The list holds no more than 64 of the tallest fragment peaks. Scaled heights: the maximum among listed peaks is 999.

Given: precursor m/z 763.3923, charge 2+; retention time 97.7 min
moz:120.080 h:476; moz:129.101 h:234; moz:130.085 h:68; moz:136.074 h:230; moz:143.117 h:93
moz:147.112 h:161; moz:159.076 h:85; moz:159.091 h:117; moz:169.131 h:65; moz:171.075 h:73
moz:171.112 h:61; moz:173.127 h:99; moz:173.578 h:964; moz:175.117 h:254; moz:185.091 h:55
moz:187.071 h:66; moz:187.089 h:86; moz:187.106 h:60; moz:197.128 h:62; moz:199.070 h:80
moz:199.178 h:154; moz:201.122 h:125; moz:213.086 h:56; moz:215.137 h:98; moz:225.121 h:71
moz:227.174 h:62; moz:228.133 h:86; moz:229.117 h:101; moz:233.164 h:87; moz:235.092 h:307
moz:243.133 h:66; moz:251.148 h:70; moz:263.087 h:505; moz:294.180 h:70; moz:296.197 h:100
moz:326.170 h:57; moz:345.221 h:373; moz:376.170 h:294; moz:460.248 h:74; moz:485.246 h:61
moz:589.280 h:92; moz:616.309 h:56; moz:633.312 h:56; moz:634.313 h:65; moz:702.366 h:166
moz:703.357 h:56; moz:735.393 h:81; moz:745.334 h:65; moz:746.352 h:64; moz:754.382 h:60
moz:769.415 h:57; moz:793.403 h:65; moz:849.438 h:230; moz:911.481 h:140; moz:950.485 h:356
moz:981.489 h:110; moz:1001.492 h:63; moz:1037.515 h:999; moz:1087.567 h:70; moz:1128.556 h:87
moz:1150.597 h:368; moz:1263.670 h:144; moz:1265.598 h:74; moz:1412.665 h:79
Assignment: LC[+45.9877]LISTFLEDGIR - very strong
Molecular formula: C67H112N16O20S2 | Theoretical neutral mass: 1524.7680 Da | Mass error: +1.3 ppm | Bonds covered: 11 of 12 | Protein: Surfeit locus protein 4 (Surf4, Q64310) | Protein positions: 31-43 | Species: Mus musculus | Neutral mass: 1524.770 Da
Matched peaks: 120.08 (F immonium); 143.12 (GI-CO internal); 171.11 (GI internal); 173.13 (IS-CO internal); 175.12 (y1); 199.18 (LI-CO internal); 201.12 (IS internal); 215.14 (LE-CO internal); 225.12 (LE-H2O internal); 227.17 (LI internal); 235.09 (a2); 243.13 (LE internal); 263.09 (b2); 345.22 (y3); 376.17 (b3); 460.25 (y4); 589.28 (y5); 702.37 (y6); 754.38 (precursor-H2O²⁺); 849.44 (y7); 950.49 (y8); 1037.52 (y9); 1150.60 (y10); 1263.67 (y11); 1412.67 (y12)

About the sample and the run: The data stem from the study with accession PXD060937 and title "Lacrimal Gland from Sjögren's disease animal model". The analysed material came from Mus musculus. The study compares the lacrimal gland proteome of a mouse model of Sjögren's disease and aqueous-deficient dry eye with wild-type control mice. Lacrimal glands from 38-week-old male NOD-derived NOR/LtJ mice and age- and sex-matched BALB/c controls were analysed by label-free quantitative proteomics. Experimental condition: material: lacrimal gland; strain: BALB/c; health: healthy control; time: 38 weeks of age; extract: urea lysate, S-Trap tryptic digest. The digest was prepared with trypsin. Acquired on Orbitrap Fusion ETD with HCD.